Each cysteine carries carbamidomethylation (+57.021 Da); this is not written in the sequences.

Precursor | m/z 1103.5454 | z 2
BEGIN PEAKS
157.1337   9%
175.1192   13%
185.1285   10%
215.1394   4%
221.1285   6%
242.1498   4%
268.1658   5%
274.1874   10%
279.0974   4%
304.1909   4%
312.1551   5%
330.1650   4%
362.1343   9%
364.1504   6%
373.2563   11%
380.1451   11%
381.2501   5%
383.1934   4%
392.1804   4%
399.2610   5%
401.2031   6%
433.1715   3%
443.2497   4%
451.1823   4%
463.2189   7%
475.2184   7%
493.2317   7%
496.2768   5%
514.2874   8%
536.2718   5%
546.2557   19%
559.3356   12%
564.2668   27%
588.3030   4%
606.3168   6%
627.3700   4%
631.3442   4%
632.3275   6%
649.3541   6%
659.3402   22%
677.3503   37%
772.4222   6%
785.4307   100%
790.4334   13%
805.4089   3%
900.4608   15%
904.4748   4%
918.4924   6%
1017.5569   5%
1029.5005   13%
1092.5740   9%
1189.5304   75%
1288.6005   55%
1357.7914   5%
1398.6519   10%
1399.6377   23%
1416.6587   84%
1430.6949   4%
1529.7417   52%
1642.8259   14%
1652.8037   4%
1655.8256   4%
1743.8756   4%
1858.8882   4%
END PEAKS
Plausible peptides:
#1 AIYDTLIQVCEDPEWVVR, near certain, 99%
Modifications: only the fixed ones
Calculated mass: 2205.0776 Da
Precursor error: -0.6 ppm
Share of listed intensity explained: 85%
Bond coverage: 15 of 17
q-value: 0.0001
Neutral mass: 2205.076 Da
Residues the ladder does not order: A1-I2, P13-E14
Peak annotations:
157.1337	a2
175.1192	y1
185.1285	b2
215.1394	internal-TL
242.1498	internal-IQ
274.1874	y2
279.0974	internal-YD
312.1551	internal-DTL-H2O
330.1650	internal-DTL
362.1343	internal-YDT-H2O
373.2563	y3
380.1451	internal-YDT
392.1804	internal-IYD
443.2497	internal-DTLI
463.2189	b4
493.2317	internal-IYDT
536.2718	a5
546.2557	b5-H2O
559.3356	y4
564.2668	b5
649.3541	a6
659.3402	b6-H2O
677.3503	b6
772.4222	b7-H2O
785.4307	y6
790.4334	b7
900.4608	y7
918.4924	b8
1017.5569	b9
1029.5005	y8
1189.5304	y9
1288.6005	y10
1398.6519	y11-H2O
1399.6377	y11-NH3
1416.6587	y11
1529.7417	y12
1642.8259	y13
1743.8756	y14
1858.8882	y15

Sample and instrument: The sample material stems from Synechocystis sp. PCC 6803 substr. GT-I. The sample: strain: PCC 6803 substrain GT-I; material: cells; medium: BG-11; setting: turbidostat photobioreactor, artificial day-night light regime, 7% CO2. Digested with trypsin. Note that the data were acquired on Q Exactive HF with HCD fragmentation.